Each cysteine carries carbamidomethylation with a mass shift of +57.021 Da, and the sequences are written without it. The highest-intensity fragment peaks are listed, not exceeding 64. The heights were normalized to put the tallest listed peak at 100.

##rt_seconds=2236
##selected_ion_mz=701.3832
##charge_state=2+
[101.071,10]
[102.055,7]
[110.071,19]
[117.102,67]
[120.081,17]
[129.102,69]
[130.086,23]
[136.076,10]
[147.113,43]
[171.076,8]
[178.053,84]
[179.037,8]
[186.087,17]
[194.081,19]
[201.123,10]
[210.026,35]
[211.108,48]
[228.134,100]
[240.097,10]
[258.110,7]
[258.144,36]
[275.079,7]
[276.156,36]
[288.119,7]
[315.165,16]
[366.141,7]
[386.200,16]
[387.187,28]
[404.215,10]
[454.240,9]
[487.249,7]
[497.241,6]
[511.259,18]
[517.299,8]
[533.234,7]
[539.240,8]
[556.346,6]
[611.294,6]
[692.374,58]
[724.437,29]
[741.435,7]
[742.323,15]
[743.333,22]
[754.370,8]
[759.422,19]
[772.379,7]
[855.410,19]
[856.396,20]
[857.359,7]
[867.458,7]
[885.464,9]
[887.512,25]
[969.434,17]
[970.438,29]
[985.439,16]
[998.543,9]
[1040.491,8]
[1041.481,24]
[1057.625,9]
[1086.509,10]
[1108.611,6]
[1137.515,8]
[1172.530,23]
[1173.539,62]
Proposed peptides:
#1 Q[Deamidated]GASGIKEIIQEK (probable)
Mods: deamidation on Q1 | Elemental formula: C60H104N16O22 | Calculated monoisotopic mass: 1400.7511 Da | Precursor mass error: +0.5 ppm | Intensity explained: 35% | Bonds covered: 9 of 12 | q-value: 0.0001 | Source protein: Vitamin K-dependent protein S (PROS1, P07225) | Taxon: Homo sapiens | Observed mass: 1400.752 Da
Fragment assignments: y1-H2O at 129.102 | prec-H2O²⁺ at 692.374 | y1 at 147.113 | y2-H2O at 258.144 | y2 at 276.156 | y3-NH3 at 387.187 | y7 at 887.512 | y1-NH3 at 130.086 | y6 at 759.422 | y3-H2O at 386.200 | b3-H2O at 240.097 | y3 at 404.215 | immonium Q at 101.071 | b9 at 885.464 | y9 at 1057.625 | b10 at 998.543 | b8-H2O at 754.370 | y4 at 517.299 | b9-H2O at 867.458 | b8 at 772.379 | a1 at 102.055 | b3 at 258.110 | b6-H2O at 497.241 | b11-H2O at 1108.611

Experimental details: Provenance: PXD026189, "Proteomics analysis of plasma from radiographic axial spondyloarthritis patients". Organism: Homo sapiens. Conditions of this sample: material: depleted plasma; treatment: adalimumab; clinical group: axial spondyloarthritis, non-responder. Protease used: trypsin. Measured on Q Exactive HF.